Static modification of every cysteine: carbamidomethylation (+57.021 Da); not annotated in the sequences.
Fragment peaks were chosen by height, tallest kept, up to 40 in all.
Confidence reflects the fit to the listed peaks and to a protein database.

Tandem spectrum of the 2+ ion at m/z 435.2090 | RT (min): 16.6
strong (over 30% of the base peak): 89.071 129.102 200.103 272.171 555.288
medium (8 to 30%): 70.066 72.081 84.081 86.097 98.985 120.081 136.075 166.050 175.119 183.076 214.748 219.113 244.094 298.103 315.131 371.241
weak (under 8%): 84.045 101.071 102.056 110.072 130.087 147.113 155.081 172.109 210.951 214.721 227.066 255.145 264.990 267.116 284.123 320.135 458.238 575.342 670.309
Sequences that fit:
#1 AQDPGEPR (99%)
Mods: none
Molecular formula: C35H56N12O14
Monoisotopic mass: 868.4039 Da
Bonds covered: 5 of 7
Organism: Homo sapiens
Precursor neutral mass: 868.403 Da
Residues whose order the peaks leave open: A1-Q2, G5-E6
Explained peaks: 555.288 -> y(5), 272.171 -> y(2), 200.103 -> b(2), 183.076 -> b(2)-17, 70.066 -> immonium P, 175.119 -> y(1), 315.131 -> b(3), 298.103 -> b(3)-17, 244.094 -> int. QD, 670.309 -> y(6), 255.145 -> y(2)-17, 155.081 -> int. PG, 84.045 -> immonium E-18, 458.238 -> y(4), 101.071 -> immonium Q, 284.123 -> int. PGE, 172.109 -> a(2), 102.056 -> immonium E

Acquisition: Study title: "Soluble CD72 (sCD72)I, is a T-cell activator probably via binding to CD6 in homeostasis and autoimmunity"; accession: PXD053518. Sample organism: Homo sapiens. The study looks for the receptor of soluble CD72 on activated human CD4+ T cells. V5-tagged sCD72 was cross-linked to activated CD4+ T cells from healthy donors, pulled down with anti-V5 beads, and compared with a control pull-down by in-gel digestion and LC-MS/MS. Sample details: material: activated CD4+ T cells; clinical group: healthy; extract: anti-V5 immunoprecipitation, in-gel tryptic digest. The proteins underwent trypsin digestion. Acquisition: HCD on Q Exactive HF.